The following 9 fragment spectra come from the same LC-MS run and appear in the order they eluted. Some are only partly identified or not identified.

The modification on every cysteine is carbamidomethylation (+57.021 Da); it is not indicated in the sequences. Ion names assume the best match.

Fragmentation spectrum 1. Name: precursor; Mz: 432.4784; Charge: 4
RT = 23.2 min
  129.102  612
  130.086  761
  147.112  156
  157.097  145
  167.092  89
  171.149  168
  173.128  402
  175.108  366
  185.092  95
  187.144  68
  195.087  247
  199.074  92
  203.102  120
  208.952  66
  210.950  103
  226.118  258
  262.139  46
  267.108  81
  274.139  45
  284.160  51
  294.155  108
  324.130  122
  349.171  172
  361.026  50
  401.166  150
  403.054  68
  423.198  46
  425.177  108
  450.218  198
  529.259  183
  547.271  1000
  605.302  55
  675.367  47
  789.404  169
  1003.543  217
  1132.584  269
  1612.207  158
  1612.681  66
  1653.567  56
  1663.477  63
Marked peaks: {"y_1-H2O": 129.102, "y_1-NH3": 130.086, "y_1": 147.112, "VG internal": 157.097, "GH-CO internal": 167.092, "a_2": 175.108, "b_2-H2O": 185.092, "GH internal": 195.087, "b_2": 203.102, "y_2": 262.139, "HE internal": 267.108, "y_5(2+)": 274.139, "b_3-H2O": 284.160, "VGH internal": 294.155, "GHE internal": 324.130, "y_3": 349.171, "PTSD internal": 401.166, "VGHE internal": 423.198, "GHET internal": 425.177, "y_4": 450.218, "y_5-H2O": 529.259, "y_5": 547.271, "y_6": 675.367, "y_7": 789.404, "y_9": 1003.543, "y_10": 1132.584}
Possible peptides:
* TTVVGHETINKPTSDK (99%)
Monoisotopic mass: 1725.8897 Da
Share of listed intensity explained: 77%
Species: Schistosoma mansoni

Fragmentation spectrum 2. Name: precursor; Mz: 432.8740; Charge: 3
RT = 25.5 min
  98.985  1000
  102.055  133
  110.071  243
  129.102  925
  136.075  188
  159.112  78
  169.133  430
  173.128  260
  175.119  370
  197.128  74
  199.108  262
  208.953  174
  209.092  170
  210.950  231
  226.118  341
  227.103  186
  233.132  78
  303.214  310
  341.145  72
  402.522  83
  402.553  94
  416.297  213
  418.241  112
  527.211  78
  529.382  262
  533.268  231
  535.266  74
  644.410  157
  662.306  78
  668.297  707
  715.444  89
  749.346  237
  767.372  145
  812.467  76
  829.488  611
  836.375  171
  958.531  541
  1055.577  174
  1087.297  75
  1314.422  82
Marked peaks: {"immonium E": 102.055, "y_1-H2O": 129.102, "b_2-CH4SO": 197.128, "a_2": 233.132, "y_2": 303.214, "y_3": 418.241, "y_4": 533.268, "y_5": 662.306, "y_6": 749.346, "y_7": 836.375}
Possible peptides:
* M(ox)LSLSSEDDRK (90%)
Monoisotopic mass: 1295.6027 Da
Share of listed intensity explained: 24%
Species: Schistosoma mansoni
Further peaks fit a co-eluting peptide: DKPENADLLKR [z=3] - y_1 175.119, y_3 416.297, y_4 529.382, y_5 644.410, y_6 715.444, y_7 829.488, y_8 958.531

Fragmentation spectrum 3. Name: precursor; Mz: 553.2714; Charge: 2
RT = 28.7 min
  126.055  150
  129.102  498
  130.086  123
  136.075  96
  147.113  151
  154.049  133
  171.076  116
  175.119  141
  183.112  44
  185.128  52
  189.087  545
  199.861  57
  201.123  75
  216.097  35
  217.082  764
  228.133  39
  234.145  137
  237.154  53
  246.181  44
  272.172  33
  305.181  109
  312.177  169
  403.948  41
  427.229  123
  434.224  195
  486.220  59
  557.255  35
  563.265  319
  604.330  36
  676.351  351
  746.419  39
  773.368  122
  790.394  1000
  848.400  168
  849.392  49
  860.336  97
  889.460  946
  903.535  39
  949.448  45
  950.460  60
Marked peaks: {"y_1-H2O": 129.102, "y_1-NH3": 130.086, "y_1": 147.113, "a_2": 189.087, "b_2": 217.082, "NL internal": 228.133, "y_2": 234.145, "y_3": 305.181, "y_4": 434.224, "NLEE internal": 486.220, "y_5": 563.265, "y_6": 676.351, "y_7-NH3": 773.368, "y_7": 790.394, "y_8": 889.460}
Possible peptides:
* SEVNLEEASK (99%)
Monoisotopic mass: 1104.5299 Da
Share of listed intensity explained: 74%

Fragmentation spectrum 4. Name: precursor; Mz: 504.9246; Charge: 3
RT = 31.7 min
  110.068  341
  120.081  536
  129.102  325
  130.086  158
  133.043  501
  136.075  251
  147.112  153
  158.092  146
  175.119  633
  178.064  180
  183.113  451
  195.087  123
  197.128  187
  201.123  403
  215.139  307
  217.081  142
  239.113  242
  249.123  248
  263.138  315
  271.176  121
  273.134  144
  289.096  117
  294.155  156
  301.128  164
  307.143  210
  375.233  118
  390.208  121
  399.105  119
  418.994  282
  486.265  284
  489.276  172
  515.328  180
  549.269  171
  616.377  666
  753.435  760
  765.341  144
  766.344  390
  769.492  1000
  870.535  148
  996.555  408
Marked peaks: {"immonium C(cam)": 133.043, "y_1-NH3": 158.092, "y_1": 175.119, "a_2": 201.123, "y_2-NH3": 271.176, "y_4": 515.328, "y_5": 616.377, "y_6": 753.435, "y_9": 996.555}
Possible peptides:
* EVCQGSVHTNLIR (90%)
Monoisotopic mass: 1511.7515 Da
Share of listed intensity explained: 33%

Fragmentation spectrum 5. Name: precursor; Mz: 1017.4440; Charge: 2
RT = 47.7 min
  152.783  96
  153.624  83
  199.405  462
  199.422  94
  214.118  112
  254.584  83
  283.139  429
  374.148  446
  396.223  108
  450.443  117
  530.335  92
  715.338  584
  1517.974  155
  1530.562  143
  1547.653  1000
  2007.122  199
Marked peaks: {"b_2": 214.118, "b_3": 374.148, "y_7": 715.338, "y_15": 1547.653}
Possible peptides:
* VNCIPGYDGEVDGPDEAAR (60%)

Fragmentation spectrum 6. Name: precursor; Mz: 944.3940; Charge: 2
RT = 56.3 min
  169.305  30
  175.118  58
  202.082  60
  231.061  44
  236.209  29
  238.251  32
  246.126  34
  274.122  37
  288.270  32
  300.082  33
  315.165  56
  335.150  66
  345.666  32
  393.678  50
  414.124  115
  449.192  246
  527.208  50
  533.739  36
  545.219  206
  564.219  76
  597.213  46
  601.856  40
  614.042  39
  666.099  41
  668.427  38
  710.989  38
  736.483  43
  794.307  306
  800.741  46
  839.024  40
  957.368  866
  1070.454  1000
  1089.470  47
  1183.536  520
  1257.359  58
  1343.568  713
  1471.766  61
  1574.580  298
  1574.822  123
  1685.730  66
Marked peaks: {"y_1": 175.118, "SN internal": 202.082, "b_2": 231.061, "LC-CO internal": 246.126, "LC internal": 274.122, "b_3-H2O": 300.082, "SNL internal": 315.165, "y_2": 335.150, "b_4-H2O": 414.124, "y_3": 449.192, "b_5-H2O": 527.208, "b_5": 545.219, "y_4": 564.219, "y_6": 794.307, "y_7": 957.368, "y_8": 1070.454, "y_9": 1183.536, "y_10": 1343.568}
Possible peptides:
* DDSNLCIIYTEDNCR (99%)
Monoisotopic mass: 1886.7775 Da
Share of listed intensity explained: 78%

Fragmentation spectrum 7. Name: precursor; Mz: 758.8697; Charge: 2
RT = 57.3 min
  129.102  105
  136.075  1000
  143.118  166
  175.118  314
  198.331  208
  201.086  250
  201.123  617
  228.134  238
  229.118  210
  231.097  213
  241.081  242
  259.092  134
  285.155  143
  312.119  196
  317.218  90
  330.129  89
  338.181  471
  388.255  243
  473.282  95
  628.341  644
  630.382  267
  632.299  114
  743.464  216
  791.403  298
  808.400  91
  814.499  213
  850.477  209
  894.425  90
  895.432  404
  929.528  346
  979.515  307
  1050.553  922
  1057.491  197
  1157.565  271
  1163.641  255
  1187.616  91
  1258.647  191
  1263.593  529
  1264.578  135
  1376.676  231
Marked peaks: {"y_1-H2O": 129.102, "a_2": 231.097, "b_2-H2O": 241.081, "b_2": 259.092, "b_3-H2O": 312.119, "y_3": 317.218, "b_3": 330.129, "y_4": 388.255, "y_6": 630.382, "y_7": 743.464, "y_8": 814.499, "y_9": 929.528, "y_11": 1187.616, "y_12": 1258.647}
Possible peptides:
* EEAEEDALLEAAVK (99%)
Monoisotopic mass: 1515.7304 Da
Share of listed intensity explained: 24%

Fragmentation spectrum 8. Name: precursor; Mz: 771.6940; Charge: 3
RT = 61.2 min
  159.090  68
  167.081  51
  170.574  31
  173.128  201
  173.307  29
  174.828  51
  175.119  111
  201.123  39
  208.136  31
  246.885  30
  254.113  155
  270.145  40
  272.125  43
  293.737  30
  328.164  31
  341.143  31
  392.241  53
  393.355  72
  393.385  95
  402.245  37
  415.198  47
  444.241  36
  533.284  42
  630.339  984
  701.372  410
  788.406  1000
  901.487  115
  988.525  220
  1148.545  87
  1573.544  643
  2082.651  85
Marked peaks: {"a_2": 173.128, "y_1": 175.119, "b_2": 201.123, "PSS-H2O internal": 254.113, "PSS internal": 272.125, "y_3": 402.245, "y_4": 533.284, "y_5": 630.339, "y_6": 701.372, "y_7": 788.406, "y_8": 901.487, "y_9": 988.525, "y_10": 1148.545}
Possible peptides:
* SLPSSPFTSCTCSLSAPMQVR (99%)
Monoisotopic mass: 2312.0599 Da
Share of listed intensity explained: 70%
Species: Schistosoma mansoni

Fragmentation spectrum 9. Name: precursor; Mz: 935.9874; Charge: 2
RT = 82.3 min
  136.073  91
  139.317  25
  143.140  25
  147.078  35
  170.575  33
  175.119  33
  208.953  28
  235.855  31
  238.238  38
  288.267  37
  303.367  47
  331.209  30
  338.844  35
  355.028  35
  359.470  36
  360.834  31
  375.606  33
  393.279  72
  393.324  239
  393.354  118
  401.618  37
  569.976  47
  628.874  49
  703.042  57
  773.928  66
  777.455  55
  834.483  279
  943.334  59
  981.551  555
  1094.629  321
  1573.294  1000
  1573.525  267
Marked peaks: {"immonium Y": 136.073, "y_1": 175.119, "y_3": 331.209, "y_7": 777.455, "y_8": 834.483, "y_9": 981.551, "y_10": 1094.629}
Possible peptides:
* LDYGAEQIFGGYLLGVR (90%)
Monoisotopic mass: 1869.9625 Da
Share of listed intensity explained: 35%
Species: Schistosoma mansoni

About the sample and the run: The analysed material came from Schistosoma mansoni. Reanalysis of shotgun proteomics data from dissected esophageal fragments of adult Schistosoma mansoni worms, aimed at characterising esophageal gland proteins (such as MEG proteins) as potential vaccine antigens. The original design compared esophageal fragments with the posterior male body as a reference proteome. Conditions of this sample: material: esophageal fragment of adult worm; time: adult, 45 days after mouse infection. Peptides were generated by digestion with trypsin. Acquisition instrument: Q Exactive HF.